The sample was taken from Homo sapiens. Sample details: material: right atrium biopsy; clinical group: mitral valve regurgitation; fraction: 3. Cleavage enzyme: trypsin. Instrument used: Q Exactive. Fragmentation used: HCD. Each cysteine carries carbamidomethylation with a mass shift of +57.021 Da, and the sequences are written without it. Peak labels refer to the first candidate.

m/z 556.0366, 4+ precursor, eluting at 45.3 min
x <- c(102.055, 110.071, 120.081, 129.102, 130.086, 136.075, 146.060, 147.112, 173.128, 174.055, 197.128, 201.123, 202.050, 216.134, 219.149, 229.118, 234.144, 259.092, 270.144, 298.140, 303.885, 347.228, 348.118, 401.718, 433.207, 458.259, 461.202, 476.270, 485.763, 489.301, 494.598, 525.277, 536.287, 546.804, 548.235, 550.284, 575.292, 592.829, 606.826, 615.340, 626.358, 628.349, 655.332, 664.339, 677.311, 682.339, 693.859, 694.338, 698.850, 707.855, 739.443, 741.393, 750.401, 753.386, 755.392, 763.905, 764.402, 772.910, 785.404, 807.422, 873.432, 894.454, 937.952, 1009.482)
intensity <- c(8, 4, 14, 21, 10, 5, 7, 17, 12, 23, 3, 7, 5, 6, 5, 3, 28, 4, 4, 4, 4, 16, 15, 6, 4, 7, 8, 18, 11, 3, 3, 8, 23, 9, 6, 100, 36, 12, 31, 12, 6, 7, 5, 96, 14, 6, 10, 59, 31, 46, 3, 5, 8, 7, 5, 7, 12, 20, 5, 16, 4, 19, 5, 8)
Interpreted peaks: y1 (147.112), y2 (234.144), y3 (347.228), y4 (476.270), y5 (694.338), y6 (807.422), y7 (894.454), y8 (1009.482), b5 (575.292), b7++ (401.718), b9++ (485.763), b10++ (550.284), b11++ (606.826), b12++ (664.339), b13++ (707.855), b14++ (764.402), b15++ (873.432), b16++ (937.952), y1-H2O (129.102), y1-NH3 (130.086), y2-H2O (216.134), y4-H2O (458.259), y5-NH3 (677.311), b7-NH3 (785.404), b12-H2O++ (655.332), b13-H2O++ (698.850), b14-H2O++ (755.392), a2 (219.149), SL-CO internal (173.128), SL internal (201.123), ID internal (229.118), PAE internal (298.140), W[+31.9898]E internal (348.118), LW[+31.9898]E internal (461.202), SLW[+31.9898]E internal (548.235), imm E (102.055), imm F (120.081)
Peptide: FVRGDARPAEIDSLW[+31.9898]EISK
Assignment confidence: fairly high
Modified residues: dioxidation on W15
Precursor error: -0.1 ppm
Intensity explained: 77%
Bond coverage: 12 of 18
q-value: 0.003
From protein: NADH dehydrogenase [ubiquinone] flavoprotein 1, mitochondrial (NDUFV1, P49821)
Neutral mass: 2220.117 Da
Order not fixed by the main ion series: F1-D5, A6-R7, P8-A9